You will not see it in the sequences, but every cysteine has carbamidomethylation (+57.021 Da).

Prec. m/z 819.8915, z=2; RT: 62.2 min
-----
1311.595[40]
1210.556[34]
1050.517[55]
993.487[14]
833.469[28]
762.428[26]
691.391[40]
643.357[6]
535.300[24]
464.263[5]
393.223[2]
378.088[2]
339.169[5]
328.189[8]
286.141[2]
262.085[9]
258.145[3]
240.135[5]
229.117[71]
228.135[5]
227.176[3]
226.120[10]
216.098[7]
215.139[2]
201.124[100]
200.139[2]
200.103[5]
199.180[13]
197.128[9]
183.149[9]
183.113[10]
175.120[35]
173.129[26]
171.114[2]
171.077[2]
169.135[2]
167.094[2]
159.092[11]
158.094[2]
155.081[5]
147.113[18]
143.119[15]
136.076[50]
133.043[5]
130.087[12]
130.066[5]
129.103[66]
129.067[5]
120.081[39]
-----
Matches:
1. DLVTCGCAAGVAAAFR	secure, 99%
PTMs: only the fixed ones
Calculated monoisotopic mass: 1637.7654 Da
Share of listed intensity explained: 67%
Bonds covered: 12 of 15
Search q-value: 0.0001
Neutral mass: 1637.768 Da
Annotated peaks: {"F immonium": 120.081, "AG internal": 129.067, "C(cam) immonium": 133.043, "VA-CO internal": 143.119, "y1-NH3": 158.094, "VA internal": 171.114, "y1": 175.120, "AAG internal": 200.103, "a2": 201.124, "AGV internal": 228.135, "b2": 229.117, "TC internal": 262.085, "b3": 328.189, "CGC internal": 378.088, "y3": 393.223, "y4": 464.263, "y5": 535.300, "y7": 691.391, "y8": 762.428, "y9": 833.469, "y10": 993.487, "y11": 1050.517, "y12": 1210.556, "y13": 1311.595}

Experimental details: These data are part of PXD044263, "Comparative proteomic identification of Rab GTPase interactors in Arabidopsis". Organism: Arabidopsis thaliana. Recorded for this sample: strain: Col-0; material: roots; treatment: naphthyl acetic acid; dose: 5 µM; time: 3 days after treatment (17 days growth); medium: 0.3x Murashige and Skoog, 1% sucrose, liquid; extract: anti-GFP co-immunoprecipitation of crosslinked microsomes. Peptides were produced with trypsin as the protease. Instrument for these spectra: Q Exactive.